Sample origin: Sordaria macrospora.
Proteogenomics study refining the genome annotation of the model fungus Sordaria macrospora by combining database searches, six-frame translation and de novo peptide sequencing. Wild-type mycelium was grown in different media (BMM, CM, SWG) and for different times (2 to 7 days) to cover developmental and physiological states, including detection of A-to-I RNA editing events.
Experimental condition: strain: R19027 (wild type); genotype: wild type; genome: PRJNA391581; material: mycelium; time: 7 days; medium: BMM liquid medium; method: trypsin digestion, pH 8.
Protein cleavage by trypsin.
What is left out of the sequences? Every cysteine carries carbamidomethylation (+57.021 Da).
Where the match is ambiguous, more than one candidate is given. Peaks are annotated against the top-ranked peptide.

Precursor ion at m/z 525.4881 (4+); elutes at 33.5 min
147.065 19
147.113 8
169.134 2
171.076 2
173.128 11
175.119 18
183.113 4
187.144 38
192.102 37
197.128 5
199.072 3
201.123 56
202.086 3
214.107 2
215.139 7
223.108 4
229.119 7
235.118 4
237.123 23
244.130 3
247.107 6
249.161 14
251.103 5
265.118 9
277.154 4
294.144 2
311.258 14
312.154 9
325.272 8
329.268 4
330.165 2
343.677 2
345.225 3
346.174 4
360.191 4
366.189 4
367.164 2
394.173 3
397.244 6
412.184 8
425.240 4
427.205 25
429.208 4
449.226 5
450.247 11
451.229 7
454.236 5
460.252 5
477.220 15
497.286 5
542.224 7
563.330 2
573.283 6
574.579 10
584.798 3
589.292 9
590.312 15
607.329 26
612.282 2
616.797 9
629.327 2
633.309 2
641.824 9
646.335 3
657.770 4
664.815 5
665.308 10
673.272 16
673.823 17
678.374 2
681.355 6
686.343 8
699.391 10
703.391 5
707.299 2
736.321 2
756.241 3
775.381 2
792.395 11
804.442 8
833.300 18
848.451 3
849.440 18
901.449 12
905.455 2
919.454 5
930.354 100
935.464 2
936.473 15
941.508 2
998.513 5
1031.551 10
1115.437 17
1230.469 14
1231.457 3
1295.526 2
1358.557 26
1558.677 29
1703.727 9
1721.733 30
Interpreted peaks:
* 175.119 = y1
* 427.205 = y3
* 214.107 = y3++
* 542.224 = y4
* 673.272 = y5
* 833.300 = y6
* 930.354 = y7
* 1115.437 = y9
* 1230.469 = y10
* 1358.557 = y11
* 736.321 = y12++
* 1558.677 = y13
* 1721.733 = y14
* 574.579 = y14+++
* 612.282 = y15+++
* 265.118 = b2
* 1703.727 = y14-H2O
* 247.107 = b2-H2O
* 360.191 = b3-H2O
* 237.123 = a2
* 429.208 = int. KDGQ
* 756.241 = int. PCMDHD
Plausible peptides: {"YTIYSIKDGQPCMDHDR": "high"}
Modifications: only the fixed ones; Theoretical neutral mass: 2097.9248 Da; Precursor error: -0.7 ppm; Matched intensity: 38%; Taxon: Sordaria macrospora; Neutral mass: 2097.923 Da; Stretches of unproven order: Y1-T2, G9-Q10, H15-D16